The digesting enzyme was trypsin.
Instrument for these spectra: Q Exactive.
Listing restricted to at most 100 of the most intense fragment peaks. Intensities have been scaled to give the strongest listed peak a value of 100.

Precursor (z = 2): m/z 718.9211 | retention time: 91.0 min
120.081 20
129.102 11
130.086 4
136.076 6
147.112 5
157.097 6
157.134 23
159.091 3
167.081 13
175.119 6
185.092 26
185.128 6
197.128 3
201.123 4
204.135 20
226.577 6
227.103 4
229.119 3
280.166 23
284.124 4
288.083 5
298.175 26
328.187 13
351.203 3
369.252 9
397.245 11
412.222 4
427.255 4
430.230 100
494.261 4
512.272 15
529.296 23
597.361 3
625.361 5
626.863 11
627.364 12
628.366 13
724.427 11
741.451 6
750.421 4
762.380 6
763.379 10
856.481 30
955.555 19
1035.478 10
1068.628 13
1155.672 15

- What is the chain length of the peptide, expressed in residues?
  14 residues.

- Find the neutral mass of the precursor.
  It comes to 1435.828 Da, via (m/z − 1.00728) × 2.

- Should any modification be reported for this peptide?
  No, there is none to report.

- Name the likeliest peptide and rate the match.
  ALPSLVDIVVPEGK - 0.99

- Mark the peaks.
  147.112 [y1], 204.135 [y2], 430.230 [y4], 529.296 [y5], 628.366 [y6], 741.451 [y7], 856.481 [y8], 955.555 [y9], 1068.628 [y10], 1155.672 [y11], 626.863 [y12++], 185.128 [b2], 129.102 [y1-H2O], 130.086 [y1-NH3], 412.222 [y4-H2O], 512.272 [y5-NH3], 724.427 [y7-NH3], 351.203 [b4-H2O], 157.134 [a2], 157.097 [PS-CO internal], 167.081 [PS-H2O internal], 185.092 [PS internal], 197.128 [VP internal], 201.123 [SL internal], 227.103 [PE internal], 229.119 [DI internal], 280.166 [LPS-H2O internal], 284.124 [PEG internal], 298.175 [LPS internal], 328.187 [LVD internal], 397.245 [PSLV internal], 427.255 [VDIV internal], 627.364 [y12++ 13C]

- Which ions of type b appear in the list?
  b2.

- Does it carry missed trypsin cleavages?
  Count: 0.